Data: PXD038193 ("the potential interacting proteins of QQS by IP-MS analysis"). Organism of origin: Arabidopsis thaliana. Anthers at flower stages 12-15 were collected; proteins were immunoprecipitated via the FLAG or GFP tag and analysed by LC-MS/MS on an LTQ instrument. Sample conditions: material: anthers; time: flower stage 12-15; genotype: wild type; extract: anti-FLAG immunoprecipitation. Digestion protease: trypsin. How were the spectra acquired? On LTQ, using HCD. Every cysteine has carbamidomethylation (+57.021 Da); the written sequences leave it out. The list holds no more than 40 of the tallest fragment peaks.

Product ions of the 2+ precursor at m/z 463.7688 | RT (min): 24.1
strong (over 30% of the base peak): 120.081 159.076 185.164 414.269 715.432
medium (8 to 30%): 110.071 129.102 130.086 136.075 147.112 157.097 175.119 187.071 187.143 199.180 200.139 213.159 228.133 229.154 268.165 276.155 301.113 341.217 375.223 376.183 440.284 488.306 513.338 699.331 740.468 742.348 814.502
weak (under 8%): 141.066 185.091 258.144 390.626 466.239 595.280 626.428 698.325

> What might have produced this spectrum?
DANIVPGIK
Reliability: near certain, 99%
Also possible: -

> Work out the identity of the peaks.
129.10 y1-H2O | 130.09 y1-NH3 | 147.11 y1 | 159.08 a2 | 187.07 b2 | 268.17 int. PGI | 301.11 b3 | 414.27 y4 | 513.34 y5 | 740.47 y7
Likely interfering peptide: IVGAVLVEK [z=2] - 213.16 b2 | 276.16 y2 | 341.22 b4 | 375.22 y3 | 440.28 b5 | 488.31 y4 | 715.43 y7 | 814.50 y8